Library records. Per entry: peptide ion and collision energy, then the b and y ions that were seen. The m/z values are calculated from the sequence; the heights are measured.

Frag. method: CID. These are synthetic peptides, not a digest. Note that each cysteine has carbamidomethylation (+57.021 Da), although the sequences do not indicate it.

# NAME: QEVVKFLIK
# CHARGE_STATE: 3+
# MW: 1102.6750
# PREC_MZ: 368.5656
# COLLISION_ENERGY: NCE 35
Product m/z, norm. int., ion
147.113, 32, y(1)
187.144, 2, y(3)++
258.108, 4, b(2)
260.678, 97, y(4)++
292.674, 2, b(5)++
324.726, 89, y(5)++
357.177, 100, b(3)
366.208, 1, b(6)++
373.281, 36, y(3)
374.260, 56, y(6)++
422.750, 4, b(7)++
423.794, 53, y(7)++
456.245, 58, b(4)
479.292, 35, b(8)++
488.315, 16, y(8)++
520.349, 95, y(4)
584.340, 4, b(5)
648.444, 10, y(5)
731.409, 1, b(6)
747.513, 1, y(6)
844.493, 1, b(7)
846.581, 1, y(7)
957.577, 1, b(8)

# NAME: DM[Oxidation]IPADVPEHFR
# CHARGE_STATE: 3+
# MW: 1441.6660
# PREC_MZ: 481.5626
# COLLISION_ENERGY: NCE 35
Product m/z, norm. int., ion
175.119, 1, y(1)
230.127, 1, y(3)++
263.070, 33, b(2)
294.648, 1, y(4)++
322.187, 1, y(2)
343.174, 11, y(5)++
376.154, 21, b(3)
392.709, 46, y(6)++
450.222, 2, y(7)++
459.246, 2, y(3)
473.206, 2, b(4)
485.741, 1, y(8)++
534.267, 100, y(9)++
544.244, 1, b(5)
561.250, 1, b(10)++
588.289, 2, y(4)
590.809, 61, y(10)++
634.784, 1, b(11)++
659.271, 12, b(6)
664.327, 1, y(11)++
685.342, 10, y(5)
758.339, 3, b(7)
784.410, 1, y(6)
899.437, 1, y(7)
970.474, 1, y(8)
984.434, 1, b(9)

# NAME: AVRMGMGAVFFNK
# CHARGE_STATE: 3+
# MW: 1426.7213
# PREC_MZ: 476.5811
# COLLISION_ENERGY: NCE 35
Product m/z, norm. int., ion
147.113, 2, y(1)
164.111, 1, b(3)++
171.113, 4, b(2)
258.142, 4, b(5)++
261.156, 4, y(2)
278.150, 17, y(4)++
323.662, 7, b(6)++
327.684, 33, y(5)++
352.173, 4, b(7)++
363.203, 7, y(6)++
387.691, 57, b(8)++
391.713, 15, y(7)++
408.224, 30, y(3)
437.225, 86, b(9)++
457.234, 28, y(8)++
458.254, 18, b(4)
510.760, 13, b(10)++
515.276, 8, b(5)
551.265, 3, y(10)++
555.293, 100, y(4)
629.315, 9, y(11)++
641.315, 18, b(12)++
646.316, 12, b(6)
654.361, 36, y(5)
678.849, 1, y(12)++
703.338, 7, b(7)
725.398, 4, y(6)
774.375, 35, b(8)
782.420, 8, y(7)
873.443, 11, b(9)
913.460, 1, y(8)
970.482, 1, y(9)
1020.512, 1, b(10)

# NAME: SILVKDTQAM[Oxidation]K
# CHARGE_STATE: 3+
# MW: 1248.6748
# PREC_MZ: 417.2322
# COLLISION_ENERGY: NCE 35
Product m/z, norm. int., ion
147.113, 1, y(1)
183.096, 1, y(3)++
201.123, 10, b(2)
247.126, 1, y(4)++
271.189, 1, b(5)++
294.148, 1, y(2)
297.649, 1, y(5)++
314.207, 1, b(3)
355.163, 1, y(6)++
365.185, 1, y(3)
379.226, 1, b(7)++
443.256, 1, b(8)++
468.745, 8, y(8)++
478.774, 1, b(9)++
493.244, 1, y(4)
525.287, 100, y(9)++
541.371, 1, b(5)
552.292, 1, b(10)++
581.829, 1, y(10)++
594.292, 1, y(5)
656.398, 1, b(6)
709.319, 1, y(6)
757.445, 1, b(7)
837.413, 1, y(7)
885.504, 1, b(8)

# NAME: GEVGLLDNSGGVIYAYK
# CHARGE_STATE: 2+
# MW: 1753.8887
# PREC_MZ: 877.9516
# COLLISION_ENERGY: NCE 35
Product m/z, norm. int., ion
286.140, 3, b(3)
310.176, 14, y(2)
343.161, 3, b(4)
381.213, 28, y(3)
435.740, 1, y(8)++
456.245, 15, b(5)
479.256, 1, y(9)++
536.277, 1, y(10)++
544.277, 73, y(4)
569.329, 21, b(6)
593.791, 1, y(11)++
650.333, 4, y(12)++
657.361, 42, y(5)
684.356, 11, b(7)
706.875, 2, y(13)++
735.385, 9, y(14)++
756.429, 10, y(6)
784.920, 55, y(15)++
798.399, 8, b(8)
813.451, 16, y(7)
849.441, 2, y(16)++
870.472, 28, y(8)
885.431, 3, b(9)
942.453, 4, b(10)
957.504, 34, y(9)
999.474, 2, b(11)
1071.547, 37, y(10)
1098.543, 15, b(12)
1186.574, 100, y(11)
1211.627, 33, b(13)
1299.658, 63, y(12)
1374.690, 18, b(14)
1412.742, 4, y(13)
1445.727, 13, b(15)
1469.763, 9, y(14)
1568.832, 1, y(15)
1608.790, 10, b(16)

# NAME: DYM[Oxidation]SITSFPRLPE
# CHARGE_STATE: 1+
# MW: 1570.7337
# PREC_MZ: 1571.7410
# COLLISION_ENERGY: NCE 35
Product m/z, norm. int., ion
514.298, 1, y(4)
611.351, 7, y(5)
626.249, 1, b(5)
727.297, 1, b(6)
758.420, 7, y(6)
845.452, 11, y(7)
946.499, 3, y(8)
961.397, 1, b(8)
1058.450, 1, b(9)
1059.583, 8, y(9)
1146.615, 13, y(10)
1214.551, 11, b(10)
1293.651, 2, y(11)
1327.635, 13, b(11)
1424.688, 4, b(12)
1456.714, 100, y(12)

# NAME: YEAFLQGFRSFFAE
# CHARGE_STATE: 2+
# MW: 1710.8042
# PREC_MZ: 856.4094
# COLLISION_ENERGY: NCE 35
Product m/z, norm. int., ion
293.113, 10, b(2)
364.150, 17, b(3)
366.166, 19, y(3)
452.222, 1, y(7)++
511.219, 10, b(4)
513.234, 6, y(4)
544.762, 3, y(9)++
556.780, 2, b(9)++
600.266, 15, y(5)
600.296, 15, b(10)++
601.304, 12, y(10)++
624.303, 19, b(5)
673.830, 30, b(11)++
674.838, 7, y(11)++
710.356, 17, y(12)++
747.364, 79, b(12)++
752.361, 29, b(6)
756.367, 63, y(6)
774.878, 20, y(13)++
782.883, 91, b(13)++
809.383, 10, b(7)
903.436, 21, y(7)
956.451, 21, b(8)
960.457, 100, y(8)
1088.516, 60, y(9)
1112.552, 49, b(9)
1199.584, 18, b(10)
1201.600, 48, y(10)
1346.653, 63, b(11)
1348.668, 18, y(11)
1419.706, 11, y(12)
1493.721, 24, b(12)
1548.748, 1, y(13)
1564.758, 2, b(13)

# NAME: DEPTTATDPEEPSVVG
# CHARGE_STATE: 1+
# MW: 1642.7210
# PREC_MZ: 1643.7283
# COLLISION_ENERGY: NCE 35
Product m/z, norm. int., ion
458.261, 1, y(5)
544.225, 1, b(5)
587.304, 7, y(6)
615.262, 2, b(6)
716.310, 3, b(7)
716.346, 3, y(7)
813.399, 61, y(8)
831.337, 5, b(8)
928.389, 10, b(9)
928.426, 10, y(9)
1029.474, 5, y(10)
1057.432, 12, b(10)
1100.511, 6, y(11)
1186.475, 100, b(11)
1201.558, 4, y(12)
1283.527, 3, b(12)
1370.559, 7, b(13)
1399.659, 42, y(14)
1469.628, 47, b(14)
1528.701, 3, y(15)
1568.696, 73, b(15)

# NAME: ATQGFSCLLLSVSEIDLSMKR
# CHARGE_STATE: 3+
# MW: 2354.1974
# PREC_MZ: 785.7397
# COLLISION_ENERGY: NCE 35
Product m/z, norm. int., ion
261.147, 1, y(4)++
301.151, 1, b(3)
303.214, 1, y(2)
317.689, 1, y(5)++
358.172, 2, b(4)
375.202, 1, y(6)++
434.254, 1, y(3)
496.266, 1, y(8)++
505.241, 3, b(5)
521.286, 1, y(4)
539.782, 1, y(9)++
589.316, 2, y(10)++
592.273, 1, b(6)
632.832, 7, y(11)++
634.370, 2, y(5)
689.374, 8, y(12)++
745.916, 9, y(13)++
749.397, 4, y(6)
752.303, 2, b(7)
802.458, 8, y(14)++
862.482, 1, y(7)
865.387, 1, b(8)
882.473, 15, y(15)++
925.989, 58, y(16)++
978.471, 1, b(9)
991.524, 1, y(8)
999.524, 27, y(17)++
1028.034, 100, y(18)++
1078.556, 3, y(9)
1091.050, 1, b(20)++
1092.064, 26, y(19)++
1142.587, 1, y(20)++
1177.625, 1, y(10)
1178.587, 1, b(11)
1264.657, 1, y(11)
1277.656, 1, b(12)
1364.688, 1, b(13)
1377.741, 1, y(12)
1490.825, 1, y(13)
1606.815, 1, b(15)
1721.841, 1, b(16)

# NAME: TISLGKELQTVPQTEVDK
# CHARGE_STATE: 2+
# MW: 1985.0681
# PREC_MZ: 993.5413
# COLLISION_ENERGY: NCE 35
Product m/z, norm. int., ion
302.171, 1, b(3)
361.208, 1, y(3)
415.255, 1, b(4)
472.277, 1, b(5)
485.782, 1, b(9)++
490.251, 2, y(4)
536.306, 1, b(10)++
591.298, 3, y(5)
600.372, 2, b(6)
629.338, 13, y(11)++
634.366, 1, b(12)++
698.396, 1, b(13)++
719.357, 1, y(6)
729.414, 7, b(7)
748.920, 1, b(14)++
786.417, 6, y(14)++
813.441, 1, b(15)++
816.410, 100, y(7)
842.498, 12, b(8)
842.959, 12, y(15)++
886.475, 16, y(16)++
915.478, 9, y(8)
920.489, 41, b(17)++
943.017, 2, y(17)++
970.557, 8, b(9)
1016.526, 14, y(9)
1071.604, 4, b(10)
1144.584, 7, y(10)
1170.673, 40, b(11)
1257.668, 9, y(11)
1267.726, 1, b(12)
1386.711, 9, y(12)
1395.784, 2, b(13)
1496.832, 1, b(14)
1514.806, 1, y(13)
1571.828, 3, y(14)
1625.875, 3, b(15)
1684.912, 1, y(15)
1724.943, 2, b(16)
1771.944, 1, y(16)
1839.970, 2, b(17)